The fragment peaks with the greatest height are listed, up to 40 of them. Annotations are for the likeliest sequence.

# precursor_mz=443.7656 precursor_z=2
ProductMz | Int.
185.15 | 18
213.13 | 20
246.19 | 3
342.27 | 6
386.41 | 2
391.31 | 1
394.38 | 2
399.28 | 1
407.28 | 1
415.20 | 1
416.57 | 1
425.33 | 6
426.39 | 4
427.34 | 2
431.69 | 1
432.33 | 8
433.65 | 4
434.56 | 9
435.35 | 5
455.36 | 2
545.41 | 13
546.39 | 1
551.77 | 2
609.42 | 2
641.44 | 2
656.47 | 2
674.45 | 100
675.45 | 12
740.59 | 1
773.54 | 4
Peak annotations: 246.19 y2, 432.33 y4, 545.41 y5, 674.45 y6, 773.54 y7, 213.13 b2, 342.27 b3, 455.36 b4, 641.44 b6, 185.15 a2, 434.56 precursor-H2O++, 546.39 y5 isotope, 675.45 y6 isotope
Proposed peptide: LVEIGEVK, 0.99
Formula: C40H71N9O13
Calculated mass: 885.5171 Da
Share of listed intensity explained: 84%
Bond coverage: 5 of 7
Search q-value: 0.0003
Taxon: Clostridioides difficile
Residues the ladder does not order: G5-E6, V7-K8

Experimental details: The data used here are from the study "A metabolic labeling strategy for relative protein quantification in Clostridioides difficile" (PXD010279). The sample analysed here came from Clostridioides difficile 630. The peptides result from digestion with trypsin. Tandem mass spectra were obtained on LTQ Orbitrap Velos by means of CID fragmentation. Expect fragment mass errors of up to 0.5 m/z.